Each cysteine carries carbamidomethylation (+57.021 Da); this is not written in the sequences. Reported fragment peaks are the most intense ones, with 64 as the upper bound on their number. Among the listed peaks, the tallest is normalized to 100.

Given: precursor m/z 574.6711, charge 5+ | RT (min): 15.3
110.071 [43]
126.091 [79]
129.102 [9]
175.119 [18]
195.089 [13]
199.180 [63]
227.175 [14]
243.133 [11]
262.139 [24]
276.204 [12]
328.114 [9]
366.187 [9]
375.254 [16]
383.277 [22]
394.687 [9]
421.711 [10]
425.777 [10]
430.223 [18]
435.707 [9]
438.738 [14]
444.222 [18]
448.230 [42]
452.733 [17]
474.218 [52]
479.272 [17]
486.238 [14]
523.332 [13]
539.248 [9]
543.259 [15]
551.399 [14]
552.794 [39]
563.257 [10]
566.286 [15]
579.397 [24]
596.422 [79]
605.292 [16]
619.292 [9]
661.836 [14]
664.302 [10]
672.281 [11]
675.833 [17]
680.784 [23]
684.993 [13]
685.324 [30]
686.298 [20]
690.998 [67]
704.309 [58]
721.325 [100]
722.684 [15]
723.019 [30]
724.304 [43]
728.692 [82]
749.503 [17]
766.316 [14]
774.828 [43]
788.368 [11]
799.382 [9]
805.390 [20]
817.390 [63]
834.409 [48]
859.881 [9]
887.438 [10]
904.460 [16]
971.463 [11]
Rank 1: unassigned

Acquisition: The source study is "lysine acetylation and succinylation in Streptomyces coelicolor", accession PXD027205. The analysed material came from Streptomyces coelicolor. Sample conditions: strain: M145; material: mycelium cells; medium: TSB with 50 mM glucose; time: log phase, 2 days. The digesting enzyme was trypsin. Data were collected with HCD fragmentation on Q Exactive HF-X.